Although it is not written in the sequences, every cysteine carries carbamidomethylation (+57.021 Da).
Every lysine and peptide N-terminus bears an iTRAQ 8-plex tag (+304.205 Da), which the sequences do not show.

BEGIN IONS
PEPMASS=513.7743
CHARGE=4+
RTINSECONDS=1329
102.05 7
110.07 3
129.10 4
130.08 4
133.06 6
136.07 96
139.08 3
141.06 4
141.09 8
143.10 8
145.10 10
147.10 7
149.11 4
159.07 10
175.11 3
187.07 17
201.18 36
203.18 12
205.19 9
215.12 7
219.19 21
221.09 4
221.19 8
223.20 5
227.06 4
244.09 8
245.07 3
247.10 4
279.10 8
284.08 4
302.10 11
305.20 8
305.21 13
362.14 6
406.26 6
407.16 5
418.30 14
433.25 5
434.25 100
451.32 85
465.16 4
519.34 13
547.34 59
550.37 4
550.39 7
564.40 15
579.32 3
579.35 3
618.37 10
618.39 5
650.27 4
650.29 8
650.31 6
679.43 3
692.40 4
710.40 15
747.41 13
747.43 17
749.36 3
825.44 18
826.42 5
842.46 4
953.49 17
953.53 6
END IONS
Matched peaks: y1+ +K at 451.32; y2+ +L at 564.40; b1+ +E at 434.25; b2+ +L at 547.34; b3+ +Y at 710.40; b4+ +D at 825.44; b5+ +Q at 953.49; b3-H2O+ at 692.40; a1+ at 406.26; a2+ at 519.34; int. YD at 279.10; int. GED at 302.10; int. YDQ at 407.16; int. YGED at 465.16
Best candidate: ELYDQYGEDALK
Assignment confidence: 0.50
Other contenders: EIYDQYGEDALK (confidence 0.50)
Mass alone cannot separate the I and L versions.

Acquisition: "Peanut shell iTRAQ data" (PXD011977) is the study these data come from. organism=Arachis hypogaea. Conditions of this sample: run type: fraction series; material: shell; extract: high-pH reversed-phase peptide fraction; itraq channels: mixed treatment conditions. The protease here was trypsin. Instrument used: TripleTOF 5600.